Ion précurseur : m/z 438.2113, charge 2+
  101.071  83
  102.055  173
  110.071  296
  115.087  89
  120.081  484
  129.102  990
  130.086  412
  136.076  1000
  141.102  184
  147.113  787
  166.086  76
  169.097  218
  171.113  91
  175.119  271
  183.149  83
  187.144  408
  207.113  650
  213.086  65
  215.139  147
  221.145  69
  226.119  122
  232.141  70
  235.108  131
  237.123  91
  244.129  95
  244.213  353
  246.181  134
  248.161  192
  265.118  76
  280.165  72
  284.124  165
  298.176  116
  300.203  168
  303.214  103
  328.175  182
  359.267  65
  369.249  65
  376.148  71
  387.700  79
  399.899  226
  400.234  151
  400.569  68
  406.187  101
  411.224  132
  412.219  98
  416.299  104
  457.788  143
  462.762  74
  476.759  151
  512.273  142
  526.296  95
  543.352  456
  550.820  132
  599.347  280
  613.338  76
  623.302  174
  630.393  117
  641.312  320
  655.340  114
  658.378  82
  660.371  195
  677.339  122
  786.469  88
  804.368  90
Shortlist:
1. AYETYTK - high
Modifications: none; Calculated mass: 874.4072 Da; Precursor mass error: +0.9 ppm; Cleavages seen: 5 of 6; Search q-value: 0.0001; Protein: Autophagocytosis protein, putative (EHI_194330, C4LZU7); Position in protein: 11-17; Organism: Entamoeba histolytica; Precursor neutral mass: 874.408 Da; Order taken from the database: A1-Y2
Interpreted peaks: 102.055 = imm. E; 129.102 = y_1-H2O; 130.086 = y_1-NH3; 136.076 = imm. Y; 147.113 = y_1; 207.113 = a_2; 235.108 = b_2; 248.161 = y_2; 411.224 = y_3; 512.273 = y_4; 623.302 = y_5-H2O; 641.312 = y_5

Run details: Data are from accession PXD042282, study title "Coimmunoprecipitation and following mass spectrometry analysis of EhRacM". The sample is from Entamoeba histolytica HM-1:IMSS. Conditions of this sample: strain: HM-1:IMSS; material: trophozoites; genotype: HA-EhRacM overexpression; treatment: DSP crosslinking; medium: BIS medium; extract: anti-HA co-immunoprecipitation eluate. The digesting enzyme was trypsin. Acquisition was done on Orbitrap Fusion Lumos.